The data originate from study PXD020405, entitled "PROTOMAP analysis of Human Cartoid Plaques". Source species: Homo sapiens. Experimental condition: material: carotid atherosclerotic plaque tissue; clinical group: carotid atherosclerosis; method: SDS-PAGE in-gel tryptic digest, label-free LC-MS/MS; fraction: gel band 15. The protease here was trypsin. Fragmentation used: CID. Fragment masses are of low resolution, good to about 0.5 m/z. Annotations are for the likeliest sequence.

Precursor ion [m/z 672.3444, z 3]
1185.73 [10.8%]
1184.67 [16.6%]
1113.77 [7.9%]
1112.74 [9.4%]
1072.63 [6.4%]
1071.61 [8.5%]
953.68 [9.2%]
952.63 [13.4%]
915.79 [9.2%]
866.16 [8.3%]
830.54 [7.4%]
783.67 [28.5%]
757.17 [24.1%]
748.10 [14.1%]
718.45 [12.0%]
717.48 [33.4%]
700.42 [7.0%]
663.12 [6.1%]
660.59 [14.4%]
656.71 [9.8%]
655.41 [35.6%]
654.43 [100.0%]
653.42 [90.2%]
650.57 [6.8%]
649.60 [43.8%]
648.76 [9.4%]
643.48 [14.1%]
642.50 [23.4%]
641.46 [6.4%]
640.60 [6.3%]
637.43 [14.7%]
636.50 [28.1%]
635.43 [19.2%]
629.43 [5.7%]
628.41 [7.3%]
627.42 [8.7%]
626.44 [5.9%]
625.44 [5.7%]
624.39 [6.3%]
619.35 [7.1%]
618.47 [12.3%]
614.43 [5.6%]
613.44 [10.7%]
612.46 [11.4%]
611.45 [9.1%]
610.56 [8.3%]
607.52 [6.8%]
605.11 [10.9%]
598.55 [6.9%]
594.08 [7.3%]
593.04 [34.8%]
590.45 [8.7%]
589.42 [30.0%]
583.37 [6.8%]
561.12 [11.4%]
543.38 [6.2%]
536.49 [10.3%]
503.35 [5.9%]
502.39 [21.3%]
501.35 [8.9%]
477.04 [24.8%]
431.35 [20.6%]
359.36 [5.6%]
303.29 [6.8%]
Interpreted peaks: none made
Possible sequences: no confident match
Precursor neutral mass: 2014.011 Da